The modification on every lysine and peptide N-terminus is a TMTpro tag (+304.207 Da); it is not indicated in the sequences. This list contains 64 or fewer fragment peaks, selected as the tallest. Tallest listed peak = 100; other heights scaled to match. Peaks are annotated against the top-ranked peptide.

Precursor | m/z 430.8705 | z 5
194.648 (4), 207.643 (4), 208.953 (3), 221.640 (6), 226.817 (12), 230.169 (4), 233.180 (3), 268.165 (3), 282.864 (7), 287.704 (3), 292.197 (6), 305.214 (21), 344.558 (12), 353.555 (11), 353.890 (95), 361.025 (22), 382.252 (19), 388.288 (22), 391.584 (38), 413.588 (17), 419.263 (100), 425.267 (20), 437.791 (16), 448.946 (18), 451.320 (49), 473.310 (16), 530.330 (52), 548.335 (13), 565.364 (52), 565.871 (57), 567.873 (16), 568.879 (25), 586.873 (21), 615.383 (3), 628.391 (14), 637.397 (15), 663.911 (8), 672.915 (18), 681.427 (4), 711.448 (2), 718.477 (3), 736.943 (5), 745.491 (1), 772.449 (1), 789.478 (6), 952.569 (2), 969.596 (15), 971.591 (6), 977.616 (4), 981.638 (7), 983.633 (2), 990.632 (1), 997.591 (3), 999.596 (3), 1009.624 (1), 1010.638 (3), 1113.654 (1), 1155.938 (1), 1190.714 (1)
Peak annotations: {"451.320": "y1", "565.364": "y2", "221.640": "b1 2+", "437.791": "b2 2+", "292.197": "b2 3+", "473.310": "b3 2+", "530.330": "b4 2+", "353.890": "b4 3+", "586.873": "b5 2+", "391.584": "b5 3+", "637.397": "b6 2+", "425.267": "b6 3+", "672.915": "b7 2+", "448.946": "b7 3+", "736.943": "b8 2+", "548.335": "y2-NH3", "789.478": "y4-NH3", "628.391": "b6-H2O 2+", "663.911": "b7-H2O 2+", "305.214": "cleaved tag"}
Peptide call: HKANLTAQINK [firm]
PTMs: only the fixed ones
Molecular formula: C77[13C]21H167N21[15N]6O25
Calculated mass: 2149.3153 Da
Precursor mass error: +0.4 ppm
Explained intensity: 54%
Bond coverage: 10 of 10
Neutral mass: 2149.316 Da

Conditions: The peptides result from digestion with trypsin. Instrument = Orbitrap Fusion Lumos.